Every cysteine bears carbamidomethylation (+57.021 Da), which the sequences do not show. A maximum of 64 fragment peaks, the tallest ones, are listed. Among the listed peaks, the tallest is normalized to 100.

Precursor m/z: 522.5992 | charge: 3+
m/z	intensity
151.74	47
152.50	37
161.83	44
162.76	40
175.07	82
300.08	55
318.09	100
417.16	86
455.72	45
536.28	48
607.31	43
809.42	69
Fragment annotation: a2 (175.07), b3-H2O (300.08), b3 (318.09), b4 (417.16), y4 (536.28), y5 (607.31), y7 (809.42)
Top candidate: DSDVVQLTTANFQK
Assignment confidence: 0.90
Mods: none | Molecular formula: C67H108N18O25 | Error: +1.6 ppm | Explained intensity: 69% | Cleavages seen: 5 of 13 | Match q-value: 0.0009 | From protein: protein disulfide-isomerase (BV898_17792, A0A9X6RMH1) | Location: 26-39 | Taxon: Hypsibius exemplaris | Precursor neutral mass: 1564.776 Da | Stretches of unproven order: D1-D3, V5-L7, N11-K14

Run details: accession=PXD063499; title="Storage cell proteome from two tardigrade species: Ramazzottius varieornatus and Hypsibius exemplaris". The study covers Ramazzottius varieornatus and Hypsibius exemplaris. Conditions of this sample: material: storage cells; treatment: starved 48 h. Enzymatic digestion was performed using trypsin. Peptides were fragmented with HCD and the spectra were recorded on Orbitrap Exploris 480.